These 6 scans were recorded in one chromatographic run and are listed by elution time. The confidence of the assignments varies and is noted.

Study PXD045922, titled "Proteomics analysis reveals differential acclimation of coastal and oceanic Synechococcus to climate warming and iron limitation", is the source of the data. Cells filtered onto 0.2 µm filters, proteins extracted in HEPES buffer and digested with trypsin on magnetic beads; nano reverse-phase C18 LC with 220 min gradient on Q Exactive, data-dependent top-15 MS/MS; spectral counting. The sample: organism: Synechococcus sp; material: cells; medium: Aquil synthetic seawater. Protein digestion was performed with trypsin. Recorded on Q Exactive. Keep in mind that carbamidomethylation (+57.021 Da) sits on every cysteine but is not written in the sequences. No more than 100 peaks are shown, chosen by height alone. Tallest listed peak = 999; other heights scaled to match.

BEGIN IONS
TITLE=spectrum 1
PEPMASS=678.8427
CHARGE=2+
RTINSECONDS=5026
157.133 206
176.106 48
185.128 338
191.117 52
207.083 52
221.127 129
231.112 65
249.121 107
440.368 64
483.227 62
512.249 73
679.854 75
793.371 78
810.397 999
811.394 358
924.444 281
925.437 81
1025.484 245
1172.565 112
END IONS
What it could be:
#1 LAFTNPTTNSYK | 90%
Mods: none
Matched intensity: 85%
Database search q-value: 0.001
Fragment annotation:
  810.397 y7
  924.444 y8
  1025.484 y9
  1172.565 y10
  185.128 b2
  793.371 y7-NH3
  157.133 a2
  221.127 int(FT-CO)
  231.112 int(FT-H2O)
  249.121 int(FT)
  811.394 y7 iso1

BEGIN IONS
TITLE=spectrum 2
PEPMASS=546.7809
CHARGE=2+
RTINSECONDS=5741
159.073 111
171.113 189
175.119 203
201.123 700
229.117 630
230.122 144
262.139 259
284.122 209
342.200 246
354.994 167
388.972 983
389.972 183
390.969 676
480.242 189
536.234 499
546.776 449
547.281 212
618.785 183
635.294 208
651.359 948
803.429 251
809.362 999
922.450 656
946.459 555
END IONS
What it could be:
#1 GLIDDVPVDK, carrying a sodium ion in place of a proton (+21.982 Da) at an undetermined site | 90%
Fragment annotation:
  262.139 y2
  809.362 y7
  922.450 y8
  171.113 b2
  536.234 b5
  635.294 b6
  946.459 b9
  546.776 p 2+
  547.281 p 2+ iso1

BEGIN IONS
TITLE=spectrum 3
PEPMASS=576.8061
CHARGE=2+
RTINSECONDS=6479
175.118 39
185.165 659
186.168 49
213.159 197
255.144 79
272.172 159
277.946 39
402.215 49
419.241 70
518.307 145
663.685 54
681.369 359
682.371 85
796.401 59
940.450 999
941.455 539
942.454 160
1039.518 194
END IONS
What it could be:
#1 LVGSDYVFPR | 99%
Mods: none
Matched intensity: 98%
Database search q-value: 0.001
Fragment annotation:
  175.118 y1
  272.172 y2
  419.241 y3
  518.307 y4
  681.369 y5
  796.401 y6
  940.450 y8
  1039.518 y9
  213.159 b2
  255.144 y2-NH3
  402.215 y3-NH3
  185.165 a2
  186.168 a2 iso1
  682.371 y5 iso1
  941.455 y8 iso1
  942.454 y8 iso2

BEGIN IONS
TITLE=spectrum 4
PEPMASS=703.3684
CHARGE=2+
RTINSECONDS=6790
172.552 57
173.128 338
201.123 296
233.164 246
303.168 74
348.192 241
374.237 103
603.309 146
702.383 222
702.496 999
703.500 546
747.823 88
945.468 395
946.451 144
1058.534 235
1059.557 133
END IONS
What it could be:
#1 SLFLDQVNDGAVK | 90%
Mods: none
Matched intensity: 41%
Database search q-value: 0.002
Fragment annotation:
  374.237 y4
  603.309 y6
  945.468 y9
  1058.534 y10
  201.123 b2
  348.192 b3
  173.128 a2

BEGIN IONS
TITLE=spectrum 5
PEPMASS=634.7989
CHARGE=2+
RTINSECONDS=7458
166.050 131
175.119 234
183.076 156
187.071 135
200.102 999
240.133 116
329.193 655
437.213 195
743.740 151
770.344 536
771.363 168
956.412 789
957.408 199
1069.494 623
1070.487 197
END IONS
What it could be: unidentified

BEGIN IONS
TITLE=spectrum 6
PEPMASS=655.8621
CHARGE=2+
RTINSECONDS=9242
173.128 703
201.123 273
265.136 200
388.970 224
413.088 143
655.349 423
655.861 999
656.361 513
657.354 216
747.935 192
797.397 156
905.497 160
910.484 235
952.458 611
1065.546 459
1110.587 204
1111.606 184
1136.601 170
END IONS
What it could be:
#1 SLSLLEASELVK with a sodium ion in place of a proton (+21.982 Da) (unlocalised) | 40%
Fragment annotation:
  797.397 y7
  910.484 y8
  1110.587 y10
  201.123 b2
  952.458 b9
  1065.546 b10
  173.128 a2
  655.861 p 2+
  656.361 p 2+ iso1